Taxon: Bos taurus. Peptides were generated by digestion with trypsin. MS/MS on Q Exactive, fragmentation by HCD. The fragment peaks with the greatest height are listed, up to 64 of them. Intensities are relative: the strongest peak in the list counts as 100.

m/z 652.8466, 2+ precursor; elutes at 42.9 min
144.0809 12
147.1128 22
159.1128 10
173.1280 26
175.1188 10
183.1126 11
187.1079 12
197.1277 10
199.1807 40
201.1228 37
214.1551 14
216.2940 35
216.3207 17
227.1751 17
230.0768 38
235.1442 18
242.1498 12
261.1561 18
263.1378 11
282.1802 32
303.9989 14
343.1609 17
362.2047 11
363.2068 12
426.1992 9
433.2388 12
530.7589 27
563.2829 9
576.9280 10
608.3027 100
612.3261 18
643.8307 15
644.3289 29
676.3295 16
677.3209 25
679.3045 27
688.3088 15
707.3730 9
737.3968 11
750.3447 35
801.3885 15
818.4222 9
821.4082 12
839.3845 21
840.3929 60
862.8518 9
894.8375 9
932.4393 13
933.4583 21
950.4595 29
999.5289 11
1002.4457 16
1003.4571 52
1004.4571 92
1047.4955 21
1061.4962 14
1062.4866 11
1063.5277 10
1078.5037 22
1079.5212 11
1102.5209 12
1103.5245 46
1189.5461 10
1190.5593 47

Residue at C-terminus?
Lysine, i.e. K.

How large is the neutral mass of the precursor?
Take the m/z, subtract 1.00728, multiply what remains by 2, and you get 1303.679 Da.

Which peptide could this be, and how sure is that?
LLQENVPSYNK, probability 99%

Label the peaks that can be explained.
147.11 (y1+), 199.18 (a2+), 227.18 (b2+), 261.16 (y2+), 343.16 (internal ENV), 530.76 (y9-H2O++), 608.30 (y5+), 644.33 (precursor-NH3++), 707.37 (y6+), 821.41 (y7+), 932.44 (y8-H2O+), 950.46 (y8+), 1061.50 (y9-NH3+), 1078.50 (y9+)
Likely co-fragmented peptide: ISVYYNEATGGK, charge 2, m/z 651.32; its peaks: 201.12 (b2+), 362.20 (y4+), 433.24 (y5+), 676.33 (y7+), 839.38 (y8+), 1002.45 (y9+)